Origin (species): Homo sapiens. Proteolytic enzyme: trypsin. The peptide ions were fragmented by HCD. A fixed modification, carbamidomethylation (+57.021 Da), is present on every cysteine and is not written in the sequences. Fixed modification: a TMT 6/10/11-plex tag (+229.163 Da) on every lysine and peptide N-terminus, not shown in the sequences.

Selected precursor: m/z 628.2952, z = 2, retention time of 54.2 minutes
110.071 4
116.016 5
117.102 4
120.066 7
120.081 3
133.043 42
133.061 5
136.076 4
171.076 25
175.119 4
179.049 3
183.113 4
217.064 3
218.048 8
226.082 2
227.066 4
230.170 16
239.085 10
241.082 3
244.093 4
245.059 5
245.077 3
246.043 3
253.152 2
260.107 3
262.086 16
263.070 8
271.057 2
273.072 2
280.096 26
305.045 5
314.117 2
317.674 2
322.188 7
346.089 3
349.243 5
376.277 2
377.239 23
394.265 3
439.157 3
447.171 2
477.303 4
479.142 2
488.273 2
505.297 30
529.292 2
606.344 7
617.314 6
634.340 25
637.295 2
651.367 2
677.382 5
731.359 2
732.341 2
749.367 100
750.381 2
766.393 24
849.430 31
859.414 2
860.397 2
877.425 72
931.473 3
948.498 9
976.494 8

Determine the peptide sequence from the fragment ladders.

Precursor: m/z 628.2952; charge: 2+; neutral mass: 1254.576 Da.

Take a proton (1.007) as the start and read the b series from the N-terminus:
b1 377.239: +376.232 = F with the terminal +229.16
b2 505.297: +128.058 = Q
b3 634.340: +129.043 = E
b4 749.367: +115.027 = D
b5 877.425: +128.058 = Q
b6 976.494: +99.069 = V
Subtract the last b ion from the whole peptide (MH+, less water): 261.08 = a gap that could be C(+57.02) + T, or M(+15.99) + N

Result: FQEDQV[gap 261.08], incomplete where a mass is shown.

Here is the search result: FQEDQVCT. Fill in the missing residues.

- C(cam)T: calculated 261.078, observed 261.08
Total: 1254.575 Da calculated, 1254.576 Da from the precursor.

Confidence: firm
Identified fragments: 120.066 -> y1, 120.081 -> imm(F), 133.043 -> imm(C(cam)), 227.066 -> ED-H2O internal, 230.170 -> whole tag, 244.093 -> DQ internal, 245.077 -> ED internal, 260.107 -> VC internal, 262.086 -> y2-H2O, 280.096 -> y2, 349.243 -> a1, 377.239 -> b1, 477.303 -> a2, 488.273 -> b2-NH3, 505.297 -> b2, 606.344 -> a3, 617.314 -> b3-NH3, 634.340 -> b3, 731.359 -> b4-H2O, 732.341 -> b4-NH3, 749.367 -> b4, 849.430 -> a5, 859.414 -> b5-H2O, 860.397 -> b5-NH3, 877.425 -> b5, 948.498 -> a6, 976.494 -> b6